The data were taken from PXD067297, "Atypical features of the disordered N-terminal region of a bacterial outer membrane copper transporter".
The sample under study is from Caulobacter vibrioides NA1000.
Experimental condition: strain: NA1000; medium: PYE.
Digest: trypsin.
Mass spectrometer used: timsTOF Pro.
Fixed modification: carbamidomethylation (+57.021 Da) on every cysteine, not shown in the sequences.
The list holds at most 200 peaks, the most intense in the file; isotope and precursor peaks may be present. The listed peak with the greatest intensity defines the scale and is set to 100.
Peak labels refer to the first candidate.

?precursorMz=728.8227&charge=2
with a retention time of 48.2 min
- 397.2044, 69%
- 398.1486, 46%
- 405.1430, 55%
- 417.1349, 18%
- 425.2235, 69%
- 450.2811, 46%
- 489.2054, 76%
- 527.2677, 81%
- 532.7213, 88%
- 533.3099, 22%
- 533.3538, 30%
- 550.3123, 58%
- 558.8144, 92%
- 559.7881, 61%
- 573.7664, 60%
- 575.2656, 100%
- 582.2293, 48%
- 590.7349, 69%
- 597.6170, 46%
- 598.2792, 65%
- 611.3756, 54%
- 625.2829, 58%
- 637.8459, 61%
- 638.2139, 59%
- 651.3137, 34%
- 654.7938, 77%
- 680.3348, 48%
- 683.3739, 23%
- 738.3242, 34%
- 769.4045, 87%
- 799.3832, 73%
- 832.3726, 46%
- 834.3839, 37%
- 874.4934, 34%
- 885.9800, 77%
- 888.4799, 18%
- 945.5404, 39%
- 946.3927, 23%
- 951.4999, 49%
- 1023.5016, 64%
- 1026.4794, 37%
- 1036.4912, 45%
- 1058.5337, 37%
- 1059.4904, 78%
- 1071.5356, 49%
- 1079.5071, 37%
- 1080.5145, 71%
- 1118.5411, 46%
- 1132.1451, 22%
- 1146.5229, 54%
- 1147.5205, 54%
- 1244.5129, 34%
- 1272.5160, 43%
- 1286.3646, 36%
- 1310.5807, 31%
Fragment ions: 398.1486 y3 +SYE, 625.2829 y5 +NL, 1079.5071 y9, 582.2293 b5, 832.3726 b7 +IH, 946.3927 b8 +N, 1059.4904 b9 +L, 1146.5229 b10 +S, 573.7664 b10++, 417.1349 b4-H2O, 1147.5205 b10 13C
Peptide call: DDFGFIHNLSYE
Certainty: almost certain
Molecular formula: C67H89N15O22
Mass error: +0.1 ppm
Matched intensity: 18%
Backbone bonds with an ion: 6 of 11
Protein: TonB-dependent outer membrane receptor ChvT (chvT, A0A0H3CCA6)
Protein's organism: Caulobacter vibrioides
Precursor neutral mass: 1455.631 Da
Peptide ends: one end was not made by the enzyme
Order not shown by the fragments: D1-F3, G4-F5, I6-H7, Y11-E12